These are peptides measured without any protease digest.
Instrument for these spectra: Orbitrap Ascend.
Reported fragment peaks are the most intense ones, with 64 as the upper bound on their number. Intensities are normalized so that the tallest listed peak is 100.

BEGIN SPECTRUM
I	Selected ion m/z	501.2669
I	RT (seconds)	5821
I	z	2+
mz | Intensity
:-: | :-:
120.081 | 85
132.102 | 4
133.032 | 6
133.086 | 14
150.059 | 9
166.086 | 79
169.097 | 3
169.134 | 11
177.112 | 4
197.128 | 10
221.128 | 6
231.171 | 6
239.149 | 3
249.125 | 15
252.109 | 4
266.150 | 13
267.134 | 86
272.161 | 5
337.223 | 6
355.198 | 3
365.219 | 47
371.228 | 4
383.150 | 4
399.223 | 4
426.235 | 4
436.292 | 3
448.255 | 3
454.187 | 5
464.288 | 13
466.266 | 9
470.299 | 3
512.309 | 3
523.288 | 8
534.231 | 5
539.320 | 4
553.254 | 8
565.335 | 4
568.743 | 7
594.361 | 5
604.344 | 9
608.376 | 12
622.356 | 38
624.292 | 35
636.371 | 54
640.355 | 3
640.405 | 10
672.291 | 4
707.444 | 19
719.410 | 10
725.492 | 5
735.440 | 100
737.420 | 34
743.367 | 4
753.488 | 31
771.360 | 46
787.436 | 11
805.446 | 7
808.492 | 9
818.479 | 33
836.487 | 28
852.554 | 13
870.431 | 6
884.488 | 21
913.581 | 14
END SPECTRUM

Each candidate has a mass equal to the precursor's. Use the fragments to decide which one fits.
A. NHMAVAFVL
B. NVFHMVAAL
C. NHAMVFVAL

Answer: A
Number of matched b and y ions: 9 for A, 2 for B and 5 for C.

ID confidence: very strong
Marked peaks: 120.081 [imm F]; 132.102 [y1]; 231.171 [y2]; 252.109 [b2]; 383.150 [b3]; 454.187 [b4]; 553.254 [b5]; 624.292 [b6]; 743.367 [a7]; 771.360 [b7]; 870.431 [b8]
Likely also present: VPPAVTGITF, 2+, precursor 501.29. Ions: 166.086 [y1]; 197.128 [b2]; 267.134 [y2]; 365.219 [b4]; 464.288 [b5]; 565.335 [b6]; 622.356 [b7]; 735.440 [b8]; 805.446 [y8]; 836.487 [b9]